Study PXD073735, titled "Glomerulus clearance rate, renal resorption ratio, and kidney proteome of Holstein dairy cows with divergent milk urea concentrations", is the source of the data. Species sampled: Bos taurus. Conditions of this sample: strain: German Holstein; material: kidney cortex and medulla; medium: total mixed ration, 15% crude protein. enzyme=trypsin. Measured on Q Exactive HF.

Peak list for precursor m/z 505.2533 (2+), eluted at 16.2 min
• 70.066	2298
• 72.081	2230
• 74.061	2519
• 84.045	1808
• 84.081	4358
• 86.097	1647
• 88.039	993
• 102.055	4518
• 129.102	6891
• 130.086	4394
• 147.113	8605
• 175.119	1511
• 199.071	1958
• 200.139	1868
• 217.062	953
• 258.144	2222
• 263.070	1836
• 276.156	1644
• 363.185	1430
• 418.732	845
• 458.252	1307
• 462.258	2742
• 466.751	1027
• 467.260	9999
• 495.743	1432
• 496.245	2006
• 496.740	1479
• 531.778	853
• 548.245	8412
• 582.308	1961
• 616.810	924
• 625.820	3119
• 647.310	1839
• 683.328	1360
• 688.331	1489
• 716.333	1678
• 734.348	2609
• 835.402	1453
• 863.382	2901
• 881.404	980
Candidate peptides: {"RFEDVSEK": 0.98}
Modified residues: none
Elemental formula: C43H68N12O16
Monoisotopic mass: 1008.4876 Da
Mass error: +4.4 ppm
Share of listed intensity explained: 60%
Bonds covered: 4 of 7
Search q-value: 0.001
Taxon: Bos taurus
Annotation: y1 (147.113) | y2 (276.156) | y3 (363.185) | y4 (462.258) | b4 (548.245) | b5 (647.310) | b6 (734.348) | b7 (863.382) | y1-18 (129.102) | y1-17 (130.086) | y2-18 (258.144) | b6-18 (716.333) | precursor-18(2+) (496.245) | precursor-17(2+) (496.740) | V immonium (72.081) | E-18 immonium (84.045) | K-17 immonium (84.081) | D immonium (88.039) | E immonium (102.055)